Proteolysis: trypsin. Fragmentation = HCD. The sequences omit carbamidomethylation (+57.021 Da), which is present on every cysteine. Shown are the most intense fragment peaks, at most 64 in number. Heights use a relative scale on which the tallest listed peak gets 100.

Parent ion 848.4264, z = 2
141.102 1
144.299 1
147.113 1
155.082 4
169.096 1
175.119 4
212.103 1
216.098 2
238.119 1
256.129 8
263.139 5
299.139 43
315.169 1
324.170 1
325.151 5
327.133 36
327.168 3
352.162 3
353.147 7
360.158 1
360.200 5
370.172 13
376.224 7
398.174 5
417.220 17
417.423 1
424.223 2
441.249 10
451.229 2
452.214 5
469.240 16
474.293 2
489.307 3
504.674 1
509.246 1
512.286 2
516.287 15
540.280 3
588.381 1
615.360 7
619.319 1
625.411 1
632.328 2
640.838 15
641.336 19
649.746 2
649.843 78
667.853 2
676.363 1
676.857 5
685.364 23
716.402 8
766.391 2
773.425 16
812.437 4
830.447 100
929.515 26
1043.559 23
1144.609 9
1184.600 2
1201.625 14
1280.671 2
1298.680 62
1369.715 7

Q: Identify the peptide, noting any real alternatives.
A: YYAPGTNVGGTVVGGQR
Posterior probability: 99%

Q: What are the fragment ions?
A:
830.447: y9
649.843: y14²⁺
1298.680: y14
299.139: a2
327.133: b2
929.515: y10
1043.559: y11
685.364: y15²⁺
641.336: y14-NH3²⁺
417.220: y4
773.425: y8
469.240: int PGTNV
640.838: y14-H2O²⁺
516.287: y5
1201.625: y13
370.172: a3
1144.609: y12
256.129: int PGT
716.402: y7
1369.715: y15
615.360: y6
398.174: b3
360.200: y3
175.119: y1
155.082: int PG
812.437: y9-H2O
327.168: int APGT
1280.671: y14-H2O
216.098: int TN
1184.600: y13-NH3
315.169: int TNV
238.119: int PGT-H2O
676.363: y15-H2O²⁺
169.096: int AP
141.102: int AP-CO